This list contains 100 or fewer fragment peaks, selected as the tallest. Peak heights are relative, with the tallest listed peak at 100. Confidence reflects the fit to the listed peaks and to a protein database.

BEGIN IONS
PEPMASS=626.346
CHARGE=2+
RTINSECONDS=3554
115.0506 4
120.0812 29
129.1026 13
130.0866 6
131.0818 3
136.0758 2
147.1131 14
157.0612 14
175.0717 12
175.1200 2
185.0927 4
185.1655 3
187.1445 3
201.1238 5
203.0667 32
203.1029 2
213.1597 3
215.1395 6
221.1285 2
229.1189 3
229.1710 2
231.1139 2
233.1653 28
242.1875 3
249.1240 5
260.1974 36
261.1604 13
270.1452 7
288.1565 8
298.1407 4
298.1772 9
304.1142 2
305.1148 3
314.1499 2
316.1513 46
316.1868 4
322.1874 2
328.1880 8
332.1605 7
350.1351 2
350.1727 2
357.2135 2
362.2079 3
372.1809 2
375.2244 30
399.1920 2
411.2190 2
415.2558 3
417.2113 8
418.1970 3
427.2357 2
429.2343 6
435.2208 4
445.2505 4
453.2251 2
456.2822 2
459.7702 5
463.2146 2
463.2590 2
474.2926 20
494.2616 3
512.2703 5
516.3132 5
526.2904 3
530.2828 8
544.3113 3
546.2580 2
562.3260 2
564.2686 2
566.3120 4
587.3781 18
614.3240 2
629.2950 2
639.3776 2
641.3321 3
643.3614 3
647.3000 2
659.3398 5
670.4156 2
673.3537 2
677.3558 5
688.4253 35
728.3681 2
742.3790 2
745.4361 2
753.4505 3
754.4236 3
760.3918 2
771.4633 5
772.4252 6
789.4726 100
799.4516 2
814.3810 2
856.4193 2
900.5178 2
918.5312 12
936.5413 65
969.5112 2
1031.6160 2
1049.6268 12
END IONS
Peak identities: y1 +K at 147.1131; y2 +L at 260.1974; y3 +D at 375.2244; y4 +V at 474.2926; y5 +L at 587.3781; y6 +T at 688.4253; y7 +T at 789.4726; y8 +F at 936.5413; y9 +L at 1049.6268; b2 +SD at 203.0667; b3 +L at 316.1513; b4 +F at 463.2146; b5 +T at 564.2686; y1-H2O at 129.1026; y1-NH3 at 130.0866; y2-H2O at 242.1875; y3-H2O at 357.2135; y4-H2O at 456.2822; y6-H2O at 670.4156; y7-H2O at 771.4633; y8-H2O at 918.5312; y8-H2O++ at 459.7702; y9-H2O at 1031.6160; y9-H2O++ at 516.3132; b3-H2O at 298.1407; b5-H2O at 546.2580; b6-H2O at 647.3000; b7-H2O at 760.3918; a2 at 175.0717; a3 at 288.1565; int. TT-H2O at 185.0927; int. LV-CO at 185.1655; int. TL-CO at 187.1445; int. DL-CO at 201.1238; int. TT at 203.1029; int. LV at 213.1597; int. TL at 215.1395; int. FT-CO at 221.1285; int. DL at 229.1189; int. FT-H2O at 231.1139; int. LF-CO at 233.1653; int. FT at 249.1240; int. LF at 261.1604; int. TTL-H2O at 298.1772; int. TTL at 316.1868; int. LVD at 328.1880; int. FTT-H2O at 332.1605; int. FTT at 350.1727; int. LFT at 362.2079; int. TTLV at 415.2558; int. TLVD at 429.2343; int. LFTT at 463.2590; immonium F at 120.0812
Putative peptide: SDLFTTLVDLK
Posterior probability: 99%
Elemental formula: C57H94N12O19; Bonds covered: 9 of 10; Observed mass: 1250.677 Da; Stretches of unproven order: S1-D2

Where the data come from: The biological source of the sample is Homo sapiens. Fragmentation technique: HCD.